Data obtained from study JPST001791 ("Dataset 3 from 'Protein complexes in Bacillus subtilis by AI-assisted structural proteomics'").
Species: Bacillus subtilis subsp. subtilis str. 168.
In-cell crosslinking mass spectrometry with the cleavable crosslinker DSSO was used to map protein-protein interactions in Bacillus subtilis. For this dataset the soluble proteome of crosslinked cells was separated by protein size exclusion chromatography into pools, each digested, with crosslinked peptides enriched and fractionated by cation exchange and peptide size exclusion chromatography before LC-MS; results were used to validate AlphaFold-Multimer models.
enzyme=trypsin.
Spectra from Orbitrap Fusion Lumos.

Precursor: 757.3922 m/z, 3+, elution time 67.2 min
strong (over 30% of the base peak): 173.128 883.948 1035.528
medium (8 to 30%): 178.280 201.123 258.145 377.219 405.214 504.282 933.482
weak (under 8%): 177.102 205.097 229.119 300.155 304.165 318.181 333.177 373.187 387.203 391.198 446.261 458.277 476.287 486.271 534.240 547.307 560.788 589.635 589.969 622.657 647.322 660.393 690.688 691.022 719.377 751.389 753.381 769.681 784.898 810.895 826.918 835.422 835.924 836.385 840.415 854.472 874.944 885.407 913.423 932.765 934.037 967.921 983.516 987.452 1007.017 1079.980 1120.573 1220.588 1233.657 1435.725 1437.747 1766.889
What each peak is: [(333.18, "y3"), (446.26, "y4"), (547.31, "y5"), (660.39, "y6"), (854.47, "y8"), (983.52, "y9"), (1120.57, "y10"), (560.79, "y10^2+"), (1233.66, "y11"), (1437.75, "y13"), (719.38, "y13^2+"), (784.90, "y14^2+"), (835.42, "y15^2+"), (1766.89, "y16"), (883.95, "y16^2+"), (933.48, "y17^2+"), (1007.02, "y18^2+"), (1035.53, "y19^2+"), (690.69, "y19^3+"), (201.12, "b2"), (258.15, "b3"), (405.21, "b4"), (504.28, "b5"), (874.94, "y16-18^2+"), (387.20, "b4-18"), (486.27, "b5-18"), (173.13, "a2"), (377.22, "a4"), (476.29, "a5"), (751.39, "parent-18^3+"), (177.10, "int GF-28"), (205.10, "int GF"), (300.16, "int LAD"), (304.17, "int GFV"), (318.18, "int IGF"), (534.24, "int PTMGF"), (647.32, "int PTMGFL"), (691.02, "y19^3+ isotope"), (835.92, "y15^2+ isotope")]
Candidate peptides:
1. SIGFVPTMGFLHEGHLTLADK (0.99)
Modifications: none; Molecular formula: C104H160N26O29S; Monoisotopic mass: 2269.1565 Da; Mass error: -0.8 ppm; Share of listed intensity explained: 88%; Source protein: Pantothenate synthetase (panC, P52998); Species: Bacillus subtilis; Observed mass: 2269.155 Da; Residues the ladder does not order: S1-I2, G9-F10, G14-H15, A19-K21